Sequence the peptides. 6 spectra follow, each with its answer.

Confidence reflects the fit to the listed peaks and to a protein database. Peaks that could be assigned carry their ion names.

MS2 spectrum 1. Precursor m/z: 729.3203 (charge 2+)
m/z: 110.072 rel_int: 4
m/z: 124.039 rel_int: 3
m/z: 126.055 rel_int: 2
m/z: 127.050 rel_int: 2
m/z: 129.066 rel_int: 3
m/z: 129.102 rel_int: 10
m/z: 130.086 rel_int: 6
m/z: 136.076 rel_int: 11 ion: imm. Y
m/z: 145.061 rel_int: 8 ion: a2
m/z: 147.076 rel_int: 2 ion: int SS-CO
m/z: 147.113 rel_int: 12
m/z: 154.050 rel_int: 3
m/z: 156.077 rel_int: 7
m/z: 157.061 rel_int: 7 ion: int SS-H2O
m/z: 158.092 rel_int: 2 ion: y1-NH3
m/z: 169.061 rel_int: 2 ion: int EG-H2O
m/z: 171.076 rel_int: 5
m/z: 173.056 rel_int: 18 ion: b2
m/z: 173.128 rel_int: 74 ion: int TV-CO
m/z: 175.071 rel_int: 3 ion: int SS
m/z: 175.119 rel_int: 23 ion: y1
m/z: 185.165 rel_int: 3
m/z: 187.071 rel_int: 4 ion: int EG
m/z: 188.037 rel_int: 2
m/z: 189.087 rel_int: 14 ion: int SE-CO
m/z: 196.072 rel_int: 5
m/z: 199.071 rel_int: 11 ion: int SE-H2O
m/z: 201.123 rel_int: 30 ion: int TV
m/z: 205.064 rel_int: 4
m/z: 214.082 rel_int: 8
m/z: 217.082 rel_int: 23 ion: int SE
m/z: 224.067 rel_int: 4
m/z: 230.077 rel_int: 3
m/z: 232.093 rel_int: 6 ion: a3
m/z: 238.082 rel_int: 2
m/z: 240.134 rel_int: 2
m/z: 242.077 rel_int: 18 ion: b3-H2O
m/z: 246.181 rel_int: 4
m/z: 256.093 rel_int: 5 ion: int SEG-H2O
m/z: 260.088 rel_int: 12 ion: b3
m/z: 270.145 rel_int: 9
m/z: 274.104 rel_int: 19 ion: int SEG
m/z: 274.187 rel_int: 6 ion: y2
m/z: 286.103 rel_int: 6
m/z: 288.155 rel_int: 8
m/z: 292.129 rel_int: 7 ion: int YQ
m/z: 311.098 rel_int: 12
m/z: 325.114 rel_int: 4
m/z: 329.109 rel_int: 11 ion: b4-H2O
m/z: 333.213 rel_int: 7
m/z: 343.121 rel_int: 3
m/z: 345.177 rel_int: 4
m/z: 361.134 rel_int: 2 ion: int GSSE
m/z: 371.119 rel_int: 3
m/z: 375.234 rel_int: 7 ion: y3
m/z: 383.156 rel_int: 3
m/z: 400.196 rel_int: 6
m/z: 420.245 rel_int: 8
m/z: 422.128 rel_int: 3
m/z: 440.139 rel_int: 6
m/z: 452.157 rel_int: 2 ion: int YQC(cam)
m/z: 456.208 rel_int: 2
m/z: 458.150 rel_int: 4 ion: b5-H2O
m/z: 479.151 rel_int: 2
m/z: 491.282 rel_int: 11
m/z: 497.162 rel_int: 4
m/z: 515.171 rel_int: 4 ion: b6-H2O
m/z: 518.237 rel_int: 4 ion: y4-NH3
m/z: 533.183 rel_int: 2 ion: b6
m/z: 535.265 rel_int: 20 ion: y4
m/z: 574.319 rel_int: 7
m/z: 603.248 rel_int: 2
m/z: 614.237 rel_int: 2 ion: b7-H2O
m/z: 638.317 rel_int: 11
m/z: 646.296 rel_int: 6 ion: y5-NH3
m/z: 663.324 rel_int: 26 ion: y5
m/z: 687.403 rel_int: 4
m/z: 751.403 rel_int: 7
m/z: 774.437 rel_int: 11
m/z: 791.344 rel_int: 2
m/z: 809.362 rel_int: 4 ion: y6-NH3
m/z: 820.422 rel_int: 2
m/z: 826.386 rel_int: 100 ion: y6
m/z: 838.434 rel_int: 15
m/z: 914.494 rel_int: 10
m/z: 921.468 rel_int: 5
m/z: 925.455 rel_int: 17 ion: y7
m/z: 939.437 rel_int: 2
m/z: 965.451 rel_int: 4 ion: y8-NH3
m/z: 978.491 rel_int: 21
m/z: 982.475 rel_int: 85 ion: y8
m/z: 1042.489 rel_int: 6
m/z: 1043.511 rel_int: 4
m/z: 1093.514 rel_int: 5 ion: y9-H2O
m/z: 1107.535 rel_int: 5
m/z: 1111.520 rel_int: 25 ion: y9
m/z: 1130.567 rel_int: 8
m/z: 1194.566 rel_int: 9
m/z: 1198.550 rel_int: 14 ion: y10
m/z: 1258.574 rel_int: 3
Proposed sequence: DGSSEGVYQC(cam)TVR
Confidence: 99%
Formula: C58H92N18O24S
Protein match: Hemolin (LOC118269575, A0A9R0D569)
Observed mass: 1456.626 Da

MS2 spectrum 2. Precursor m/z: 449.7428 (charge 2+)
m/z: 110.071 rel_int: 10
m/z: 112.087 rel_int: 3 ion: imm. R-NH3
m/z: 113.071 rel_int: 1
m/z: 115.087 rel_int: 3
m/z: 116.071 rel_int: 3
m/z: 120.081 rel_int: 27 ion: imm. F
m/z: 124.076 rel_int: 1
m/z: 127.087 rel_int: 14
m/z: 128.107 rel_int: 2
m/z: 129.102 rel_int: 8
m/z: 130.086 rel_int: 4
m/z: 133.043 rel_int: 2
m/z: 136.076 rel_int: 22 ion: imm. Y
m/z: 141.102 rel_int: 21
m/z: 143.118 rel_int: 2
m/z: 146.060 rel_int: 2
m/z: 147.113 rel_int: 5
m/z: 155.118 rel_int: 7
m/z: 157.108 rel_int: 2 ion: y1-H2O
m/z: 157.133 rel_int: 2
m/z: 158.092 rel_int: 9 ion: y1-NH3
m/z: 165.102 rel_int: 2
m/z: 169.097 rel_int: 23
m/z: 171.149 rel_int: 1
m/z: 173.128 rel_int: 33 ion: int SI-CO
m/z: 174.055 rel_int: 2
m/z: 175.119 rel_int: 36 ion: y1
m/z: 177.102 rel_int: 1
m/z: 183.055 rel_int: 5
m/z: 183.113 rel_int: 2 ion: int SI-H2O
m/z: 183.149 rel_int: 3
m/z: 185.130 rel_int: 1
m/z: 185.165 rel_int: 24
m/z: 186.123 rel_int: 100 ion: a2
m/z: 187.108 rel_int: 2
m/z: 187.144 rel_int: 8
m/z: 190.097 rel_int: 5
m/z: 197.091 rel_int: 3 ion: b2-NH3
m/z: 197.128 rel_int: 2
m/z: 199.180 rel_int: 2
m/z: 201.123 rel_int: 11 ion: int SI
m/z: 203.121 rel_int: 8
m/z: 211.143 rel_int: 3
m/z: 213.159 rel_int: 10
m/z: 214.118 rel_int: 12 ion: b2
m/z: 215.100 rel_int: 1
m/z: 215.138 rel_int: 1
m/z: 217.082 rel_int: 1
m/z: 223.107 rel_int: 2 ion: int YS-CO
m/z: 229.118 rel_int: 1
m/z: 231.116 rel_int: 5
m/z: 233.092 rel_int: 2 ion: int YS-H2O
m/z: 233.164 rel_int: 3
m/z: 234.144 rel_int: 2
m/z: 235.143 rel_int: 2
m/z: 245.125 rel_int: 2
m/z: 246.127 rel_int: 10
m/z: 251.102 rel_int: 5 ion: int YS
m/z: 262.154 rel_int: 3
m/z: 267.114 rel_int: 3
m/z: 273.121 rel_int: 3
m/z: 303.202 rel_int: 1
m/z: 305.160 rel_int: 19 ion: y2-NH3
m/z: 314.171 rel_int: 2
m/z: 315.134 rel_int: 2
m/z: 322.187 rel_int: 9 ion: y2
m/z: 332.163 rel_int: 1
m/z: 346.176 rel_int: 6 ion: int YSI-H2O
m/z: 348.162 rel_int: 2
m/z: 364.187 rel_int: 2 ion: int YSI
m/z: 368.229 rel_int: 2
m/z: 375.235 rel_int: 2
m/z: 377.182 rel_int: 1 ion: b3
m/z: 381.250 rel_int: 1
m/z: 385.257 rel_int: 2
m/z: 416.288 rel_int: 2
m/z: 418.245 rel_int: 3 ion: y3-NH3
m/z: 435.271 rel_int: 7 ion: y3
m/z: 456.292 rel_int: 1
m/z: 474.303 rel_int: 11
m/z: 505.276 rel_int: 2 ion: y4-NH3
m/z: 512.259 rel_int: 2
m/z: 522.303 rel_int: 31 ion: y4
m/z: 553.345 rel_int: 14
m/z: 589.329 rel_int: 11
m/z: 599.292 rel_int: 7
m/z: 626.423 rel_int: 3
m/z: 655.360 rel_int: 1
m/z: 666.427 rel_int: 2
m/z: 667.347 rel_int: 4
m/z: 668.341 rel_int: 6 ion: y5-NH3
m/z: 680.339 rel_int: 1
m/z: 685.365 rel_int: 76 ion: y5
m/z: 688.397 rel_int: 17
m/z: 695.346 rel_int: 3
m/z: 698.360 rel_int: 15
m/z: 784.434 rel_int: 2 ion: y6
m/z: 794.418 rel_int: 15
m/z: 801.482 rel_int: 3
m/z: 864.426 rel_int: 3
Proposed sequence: NVYSIFR
Confidence: 99%
Formula: C42H63N11O11
Observed mass: 897.471 Da

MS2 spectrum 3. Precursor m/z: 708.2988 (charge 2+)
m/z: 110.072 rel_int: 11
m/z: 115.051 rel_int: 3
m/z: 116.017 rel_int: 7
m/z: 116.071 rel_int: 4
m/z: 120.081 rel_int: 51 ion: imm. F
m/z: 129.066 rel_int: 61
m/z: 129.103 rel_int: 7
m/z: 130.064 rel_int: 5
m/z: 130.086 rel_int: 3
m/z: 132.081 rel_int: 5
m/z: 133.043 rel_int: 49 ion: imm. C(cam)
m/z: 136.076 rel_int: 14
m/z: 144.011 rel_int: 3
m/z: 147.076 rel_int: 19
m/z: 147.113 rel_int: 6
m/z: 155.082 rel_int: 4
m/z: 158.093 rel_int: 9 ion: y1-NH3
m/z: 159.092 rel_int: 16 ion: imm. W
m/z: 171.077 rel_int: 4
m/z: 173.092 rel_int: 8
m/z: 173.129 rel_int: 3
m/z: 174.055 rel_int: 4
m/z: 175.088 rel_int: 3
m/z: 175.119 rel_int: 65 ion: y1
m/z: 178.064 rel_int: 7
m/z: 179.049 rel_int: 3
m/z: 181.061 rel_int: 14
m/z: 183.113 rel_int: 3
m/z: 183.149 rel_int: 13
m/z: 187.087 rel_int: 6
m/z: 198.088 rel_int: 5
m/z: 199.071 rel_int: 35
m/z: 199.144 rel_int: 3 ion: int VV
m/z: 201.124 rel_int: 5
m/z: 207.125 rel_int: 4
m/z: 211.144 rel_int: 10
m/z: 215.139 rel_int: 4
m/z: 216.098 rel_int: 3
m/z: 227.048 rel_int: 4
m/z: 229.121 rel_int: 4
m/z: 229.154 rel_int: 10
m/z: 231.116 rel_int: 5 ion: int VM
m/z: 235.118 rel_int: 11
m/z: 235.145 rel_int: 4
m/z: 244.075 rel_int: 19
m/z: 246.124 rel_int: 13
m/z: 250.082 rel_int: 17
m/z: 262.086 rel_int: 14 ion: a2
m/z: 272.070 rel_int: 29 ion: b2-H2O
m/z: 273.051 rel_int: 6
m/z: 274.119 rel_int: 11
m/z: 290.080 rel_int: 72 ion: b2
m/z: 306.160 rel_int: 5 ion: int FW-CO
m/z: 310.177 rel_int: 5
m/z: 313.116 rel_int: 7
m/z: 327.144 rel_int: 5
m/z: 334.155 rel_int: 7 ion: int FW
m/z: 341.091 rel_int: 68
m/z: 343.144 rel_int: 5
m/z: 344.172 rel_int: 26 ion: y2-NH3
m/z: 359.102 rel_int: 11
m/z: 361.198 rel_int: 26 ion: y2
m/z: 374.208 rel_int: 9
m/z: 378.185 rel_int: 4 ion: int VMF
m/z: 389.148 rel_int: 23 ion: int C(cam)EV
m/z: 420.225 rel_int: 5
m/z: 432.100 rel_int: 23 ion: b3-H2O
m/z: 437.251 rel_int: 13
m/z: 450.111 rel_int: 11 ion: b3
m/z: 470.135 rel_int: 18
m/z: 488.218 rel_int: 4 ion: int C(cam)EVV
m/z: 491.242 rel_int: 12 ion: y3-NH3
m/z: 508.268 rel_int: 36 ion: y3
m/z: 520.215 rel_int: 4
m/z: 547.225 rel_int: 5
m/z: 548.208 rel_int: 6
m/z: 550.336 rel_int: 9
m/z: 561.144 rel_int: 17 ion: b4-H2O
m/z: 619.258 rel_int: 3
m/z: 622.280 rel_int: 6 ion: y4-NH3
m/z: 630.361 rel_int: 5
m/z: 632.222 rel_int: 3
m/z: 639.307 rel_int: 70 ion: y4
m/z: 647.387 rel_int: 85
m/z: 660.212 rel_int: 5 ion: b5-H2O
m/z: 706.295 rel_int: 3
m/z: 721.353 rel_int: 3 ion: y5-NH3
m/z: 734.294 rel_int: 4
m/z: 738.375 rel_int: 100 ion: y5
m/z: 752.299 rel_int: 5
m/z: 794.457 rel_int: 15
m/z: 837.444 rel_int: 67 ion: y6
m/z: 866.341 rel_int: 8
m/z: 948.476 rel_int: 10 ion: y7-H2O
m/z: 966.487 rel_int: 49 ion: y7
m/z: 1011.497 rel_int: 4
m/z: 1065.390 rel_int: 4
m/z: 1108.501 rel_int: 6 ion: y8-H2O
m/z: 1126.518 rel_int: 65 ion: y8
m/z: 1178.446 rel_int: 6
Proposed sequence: EC(cam)C(cam)EVVMFWR
Confidence: 99%
Formula: C61H90N16O17S3
Observed mass: 1414.583 Da

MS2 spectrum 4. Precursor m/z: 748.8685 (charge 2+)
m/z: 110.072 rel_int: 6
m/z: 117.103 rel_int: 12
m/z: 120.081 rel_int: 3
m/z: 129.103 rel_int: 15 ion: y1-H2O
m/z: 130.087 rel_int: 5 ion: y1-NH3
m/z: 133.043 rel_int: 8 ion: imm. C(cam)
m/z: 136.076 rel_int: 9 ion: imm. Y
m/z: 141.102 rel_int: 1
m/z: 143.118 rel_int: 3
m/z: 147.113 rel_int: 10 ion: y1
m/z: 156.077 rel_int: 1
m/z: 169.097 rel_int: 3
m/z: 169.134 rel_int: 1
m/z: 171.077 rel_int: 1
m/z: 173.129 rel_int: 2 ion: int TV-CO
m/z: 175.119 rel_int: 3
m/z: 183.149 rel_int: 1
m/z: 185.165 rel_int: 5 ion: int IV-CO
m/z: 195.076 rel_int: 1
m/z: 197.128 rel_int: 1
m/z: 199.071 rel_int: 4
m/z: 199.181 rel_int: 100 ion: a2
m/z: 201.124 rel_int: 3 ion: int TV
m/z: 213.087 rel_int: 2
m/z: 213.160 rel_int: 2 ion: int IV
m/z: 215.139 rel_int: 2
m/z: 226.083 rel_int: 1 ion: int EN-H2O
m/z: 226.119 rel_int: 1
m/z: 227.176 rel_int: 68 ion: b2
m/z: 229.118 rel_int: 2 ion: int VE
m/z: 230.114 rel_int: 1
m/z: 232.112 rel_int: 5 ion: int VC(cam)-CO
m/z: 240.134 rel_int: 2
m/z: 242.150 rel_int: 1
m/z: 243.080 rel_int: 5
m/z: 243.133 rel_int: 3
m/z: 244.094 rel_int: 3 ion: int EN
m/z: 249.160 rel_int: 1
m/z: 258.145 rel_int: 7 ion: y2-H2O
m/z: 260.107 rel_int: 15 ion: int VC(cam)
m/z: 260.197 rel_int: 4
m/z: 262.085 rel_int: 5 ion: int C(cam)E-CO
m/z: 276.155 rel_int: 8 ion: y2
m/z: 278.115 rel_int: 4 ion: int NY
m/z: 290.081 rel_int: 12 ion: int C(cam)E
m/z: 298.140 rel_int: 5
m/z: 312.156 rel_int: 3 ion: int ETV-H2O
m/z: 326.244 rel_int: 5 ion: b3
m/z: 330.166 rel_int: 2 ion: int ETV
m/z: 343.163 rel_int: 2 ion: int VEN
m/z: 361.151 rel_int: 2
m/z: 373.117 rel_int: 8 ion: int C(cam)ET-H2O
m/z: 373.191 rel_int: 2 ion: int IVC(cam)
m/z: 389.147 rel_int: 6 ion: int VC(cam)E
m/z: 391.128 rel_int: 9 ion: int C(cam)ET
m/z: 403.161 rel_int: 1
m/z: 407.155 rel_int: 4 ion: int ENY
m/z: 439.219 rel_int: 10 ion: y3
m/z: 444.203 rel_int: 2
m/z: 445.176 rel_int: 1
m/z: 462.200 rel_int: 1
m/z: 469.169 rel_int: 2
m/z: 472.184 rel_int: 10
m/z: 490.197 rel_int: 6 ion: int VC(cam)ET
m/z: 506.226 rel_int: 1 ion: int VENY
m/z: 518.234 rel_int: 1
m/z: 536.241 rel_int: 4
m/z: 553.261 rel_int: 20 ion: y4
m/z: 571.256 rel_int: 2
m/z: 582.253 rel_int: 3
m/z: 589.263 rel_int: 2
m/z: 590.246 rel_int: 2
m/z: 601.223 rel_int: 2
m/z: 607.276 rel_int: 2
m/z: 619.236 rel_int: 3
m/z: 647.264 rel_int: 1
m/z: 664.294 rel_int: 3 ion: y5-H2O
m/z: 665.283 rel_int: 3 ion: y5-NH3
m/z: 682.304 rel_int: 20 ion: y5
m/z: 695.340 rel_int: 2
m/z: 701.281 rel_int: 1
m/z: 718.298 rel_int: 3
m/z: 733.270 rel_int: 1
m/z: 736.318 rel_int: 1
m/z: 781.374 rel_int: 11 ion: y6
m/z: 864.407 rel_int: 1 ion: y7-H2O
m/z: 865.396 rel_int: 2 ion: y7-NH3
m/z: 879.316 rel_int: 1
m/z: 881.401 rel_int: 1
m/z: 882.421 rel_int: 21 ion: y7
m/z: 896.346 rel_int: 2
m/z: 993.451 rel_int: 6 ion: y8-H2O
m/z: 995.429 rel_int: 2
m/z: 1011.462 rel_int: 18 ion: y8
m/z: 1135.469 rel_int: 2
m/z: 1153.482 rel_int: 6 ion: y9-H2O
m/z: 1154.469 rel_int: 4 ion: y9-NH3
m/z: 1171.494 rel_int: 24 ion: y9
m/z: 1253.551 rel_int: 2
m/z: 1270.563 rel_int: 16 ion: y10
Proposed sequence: LIVC(cam)ETVENYEK
Confidence: 99%
Formula: C65H105N15O23S
Observed mass: 1495.722 Da

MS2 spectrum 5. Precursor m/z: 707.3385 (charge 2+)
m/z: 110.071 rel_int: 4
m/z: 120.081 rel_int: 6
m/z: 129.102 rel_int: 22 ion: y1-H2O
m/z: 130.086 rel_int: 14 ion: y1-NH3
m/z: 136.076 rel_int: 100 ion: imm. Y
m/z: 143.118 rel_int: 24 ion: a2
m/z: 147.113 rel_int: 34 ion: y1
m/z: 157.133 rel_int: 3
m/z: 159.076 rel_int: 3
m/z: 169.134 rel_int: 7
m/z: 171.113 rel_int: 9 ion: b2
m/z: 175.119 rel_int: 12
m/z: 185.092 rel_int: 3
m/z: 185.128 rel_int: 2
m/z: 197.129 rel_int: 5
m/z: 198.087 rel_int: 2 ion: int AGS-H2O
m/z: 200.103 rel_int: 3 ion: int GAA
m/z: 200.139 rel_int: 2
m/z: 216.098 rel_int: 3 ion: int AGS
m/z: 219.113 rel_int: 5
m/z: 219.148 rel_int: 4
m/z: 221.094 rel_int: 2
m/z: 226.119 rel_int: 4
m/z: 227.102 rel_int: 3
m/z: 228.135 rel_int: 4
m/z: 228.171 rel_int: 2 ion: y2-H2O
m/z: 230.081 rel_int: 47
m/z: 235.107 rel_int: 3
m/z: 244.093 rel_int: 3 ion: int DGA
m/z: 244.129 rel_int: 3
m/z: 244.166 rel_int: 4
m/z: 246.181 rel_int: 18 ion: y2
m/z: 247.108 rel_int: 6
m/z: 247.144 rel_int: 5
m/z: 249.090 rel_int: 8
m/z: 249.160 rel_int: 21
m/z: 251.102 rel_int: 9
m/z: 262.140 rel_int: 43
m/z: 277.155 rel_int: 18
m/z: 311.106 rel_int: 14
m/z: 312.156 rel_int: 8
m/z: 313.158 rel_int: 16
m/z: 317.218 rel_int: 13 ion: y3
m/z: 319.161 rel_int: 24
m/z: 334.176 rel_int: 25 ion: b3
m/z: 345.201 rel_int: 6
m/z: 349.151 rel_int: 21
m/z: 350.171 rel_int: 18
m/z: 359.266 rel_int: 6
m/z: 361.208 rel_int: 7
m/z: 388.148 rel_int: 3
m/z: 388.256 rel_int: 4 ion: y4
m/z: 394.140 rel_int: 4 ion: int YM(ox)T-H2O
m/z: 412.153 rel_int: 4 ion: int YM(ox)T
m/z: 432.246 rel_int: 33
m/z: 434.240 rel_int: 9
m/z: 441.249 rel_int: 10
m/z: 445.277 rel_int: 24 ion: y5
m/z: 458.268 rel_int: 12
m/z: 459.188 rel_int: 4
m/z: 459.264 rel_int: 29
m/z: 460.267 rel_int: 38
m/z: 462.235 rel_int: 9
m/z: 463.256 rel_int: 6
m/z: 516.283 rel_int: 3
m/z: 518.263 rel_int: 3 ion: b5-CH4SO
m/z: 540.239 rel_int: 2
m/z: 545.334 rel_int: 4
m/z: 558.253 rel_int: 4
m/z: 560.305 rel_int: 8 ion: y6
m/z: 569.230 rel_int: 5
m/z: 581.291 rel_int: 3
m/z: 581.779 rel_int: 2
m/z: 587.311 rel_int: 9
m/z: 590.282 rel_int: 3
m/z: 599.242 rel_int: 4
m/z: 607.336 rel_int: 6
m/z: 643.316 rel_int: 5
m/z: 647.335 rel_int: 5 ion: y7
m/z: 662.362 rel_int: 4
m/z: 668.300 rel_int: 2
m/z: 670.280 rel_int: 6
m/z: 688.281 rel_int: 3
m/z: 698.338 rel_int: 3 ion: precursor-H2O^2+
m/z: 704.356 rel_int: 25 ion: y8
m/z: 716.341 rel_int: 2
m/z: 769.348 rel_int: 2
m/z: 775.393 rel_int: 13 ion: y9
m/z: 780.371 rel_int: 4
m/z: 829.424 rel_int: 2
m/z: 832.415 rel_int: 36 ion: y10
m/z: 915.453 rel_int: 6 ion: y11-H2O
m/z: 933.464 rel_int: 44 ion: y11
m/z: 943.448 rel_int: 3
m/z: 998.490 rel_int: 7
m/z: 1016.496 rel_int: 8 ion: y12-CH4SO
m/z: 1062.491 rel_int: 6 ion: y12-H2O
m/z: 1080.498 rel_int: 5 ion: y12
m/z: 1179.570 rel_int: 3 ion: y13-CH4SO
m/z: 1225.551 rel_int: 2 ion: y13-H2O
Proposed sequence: GIYM(ox)TGAGSDGAAVK
Confidence: 99%
Formula: C59H96N16O22S
Observed mass: 1412.662 Da

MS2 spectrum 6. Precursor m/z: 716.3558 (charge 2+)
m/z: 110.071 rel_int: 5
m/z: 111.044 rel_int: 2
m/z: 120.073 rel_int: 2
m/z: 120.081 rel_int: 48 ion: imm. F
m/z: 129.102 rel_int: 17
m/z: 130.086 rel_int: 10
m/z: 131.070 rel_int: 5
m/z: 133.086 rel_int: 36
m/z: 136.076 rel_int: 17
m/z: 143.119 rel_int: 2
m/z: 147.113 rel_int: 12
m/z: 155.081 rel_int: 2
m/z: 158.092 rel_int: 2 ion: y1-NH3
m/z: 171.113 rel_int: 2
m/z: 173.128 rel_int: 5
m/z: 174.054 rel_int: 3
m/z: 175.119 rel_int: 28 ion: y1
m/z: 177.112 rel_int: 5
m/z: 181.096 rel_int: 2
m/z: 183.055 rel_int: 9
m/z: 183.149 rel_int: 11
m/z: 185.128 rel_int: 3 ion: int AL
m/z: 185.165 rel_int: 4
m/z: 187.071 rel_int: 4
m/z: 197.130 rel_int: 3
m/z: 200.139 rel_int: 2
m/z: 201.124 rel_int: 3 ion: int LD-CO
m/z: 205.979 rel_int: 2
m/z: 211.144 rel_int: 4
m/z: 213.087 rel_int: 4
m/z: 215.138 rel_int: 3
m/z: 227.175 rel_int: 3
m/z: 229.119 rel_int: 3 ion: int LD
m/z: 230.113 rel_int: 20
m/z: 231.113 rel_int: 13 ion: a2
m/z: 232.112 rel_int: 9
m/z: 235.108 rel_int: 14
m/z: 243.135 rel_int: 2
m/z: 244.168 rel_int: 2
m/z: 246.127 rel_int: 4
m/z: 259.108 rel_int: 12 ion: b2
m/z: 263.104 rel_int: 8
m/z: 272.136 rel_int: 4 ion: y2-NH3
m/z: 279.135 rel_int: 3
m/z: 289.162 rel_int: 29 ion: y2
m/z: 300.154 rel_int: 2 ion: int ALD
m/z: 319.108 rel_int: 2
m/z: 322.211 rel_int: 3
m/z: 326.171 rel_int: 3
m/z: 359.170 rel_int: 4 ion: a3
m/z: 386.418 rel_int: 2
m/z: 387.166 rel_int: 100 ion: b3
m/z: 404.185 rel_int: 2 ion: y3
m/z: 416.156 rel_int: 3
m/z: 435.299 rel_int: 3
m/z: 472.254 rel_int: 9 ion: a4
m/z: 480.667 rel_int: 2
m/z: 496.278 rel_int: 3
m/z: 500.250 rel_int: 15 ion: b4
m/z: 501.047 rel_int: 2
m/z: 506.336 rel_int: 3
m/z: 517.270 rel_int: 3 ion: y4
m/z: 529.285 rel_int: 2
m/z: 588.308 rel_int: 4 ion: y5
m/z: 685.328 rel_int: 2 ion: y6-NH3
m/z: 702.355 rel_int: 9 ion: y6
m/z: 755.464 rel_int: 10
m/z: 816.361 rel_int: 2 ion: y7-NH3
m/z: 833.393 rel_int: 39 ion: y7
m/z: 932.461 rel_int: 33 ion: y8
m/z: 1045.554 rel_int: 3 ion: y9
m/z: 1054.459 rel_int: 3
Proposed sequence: (pyro)-QFQIVMNALDNR
Confidence: 99%
Formula: C62H98N18O19S
Observed mass: 1430.697 Da

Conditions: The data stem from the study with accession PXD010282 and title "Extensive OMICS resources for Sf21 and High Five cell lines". Organisms in this study: Spodoptera frugiperda and Trichoplusia ni. Digested with trypsin. Peaks come from MaxQuant's processed lists, in which most multiply charged fragments are given as 1+.